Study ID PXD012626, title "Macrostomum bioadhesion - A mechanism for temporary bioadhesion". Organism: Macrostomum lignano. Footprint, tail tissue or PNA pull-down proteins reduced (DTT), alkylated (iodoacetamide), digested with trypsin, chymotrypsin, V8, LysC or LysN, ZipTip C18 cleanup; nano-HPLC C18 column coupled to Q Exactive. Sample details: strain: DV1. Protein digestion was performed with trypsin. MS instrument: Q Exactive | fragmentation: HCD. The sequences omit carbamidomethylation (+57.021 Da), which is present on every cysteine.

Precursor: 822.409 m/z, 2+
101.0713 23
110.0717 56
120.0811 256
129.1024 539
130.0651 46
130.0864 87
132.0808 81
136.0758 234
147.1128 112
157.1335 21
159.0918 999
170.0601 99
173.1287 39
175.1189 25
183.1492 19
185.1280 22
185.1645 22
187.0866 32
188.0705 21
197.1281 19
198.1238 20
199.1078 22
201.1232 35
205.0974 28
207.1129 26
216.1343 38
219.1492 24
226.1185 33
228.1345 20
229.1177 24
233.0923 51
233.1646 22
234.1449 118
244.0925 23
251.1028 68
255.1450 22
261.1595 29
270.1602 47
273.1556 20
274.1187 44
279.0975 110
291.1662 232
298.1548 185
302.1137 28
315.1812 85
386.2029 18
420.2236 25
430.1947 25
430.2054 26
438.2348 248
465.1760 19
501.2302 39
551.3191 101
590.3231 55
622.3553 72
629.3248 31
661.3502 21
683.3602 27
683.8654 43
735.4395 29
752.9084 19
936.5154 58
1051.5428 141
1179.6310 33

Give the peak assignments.
| m/z | ion |
|---|---|
| 120.08 | F immonium |
| 129.10 | y1-H2O |
| 130.09 | y1-NH3 |
| 136.08 | Y immonium |
| 147.11 | y1 |
| 157.13 | internal-LA-CO |
| 159.09 | W immonium |
| 185.13 | internal-LA |
| 205.10 | internal-FG |
| 216.13 | y2-H2O |
| 228.13 | internal-NL |
| 233.16 | internal-LF-CO |
| 234.14 | y2 |
| 251.10 | a2 |
| 261.16 | internal-LF |
| 273.16 | y3-H2O |
| 274.12 | internal-DW-CO |
| 279.10 | b2 |
| 291.17 | y3 |
| 302.11 | internal-DW |
| 315.18 | internal-WK |
| 386.20 | internal-SNLA |
| 420.22 | y4-H2O |
| 430.19 | internal-DSNL |
| 430.21 | internal-DWK |
| 438.23 | y4 |
| 465.18 | b3 |
| 551.32 | y5 |
| 590.32 | y11^2 |
| 622.36 | y6 |
| 683.36 | y12^2 |
| 683.87 | y12^2 M+1 |
| 735.44 | y7 |
| 936.52 | y9 |
| 1051.54 | y10 |
| 1179.63 | y11 |

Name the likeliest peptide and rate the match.
YDWKDSNLALFGSK
Probability correct: 0.99
Alternative assignments: none

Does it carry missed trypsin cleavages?
1 altogether: after K4.

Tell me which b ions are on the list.
b2 and b3.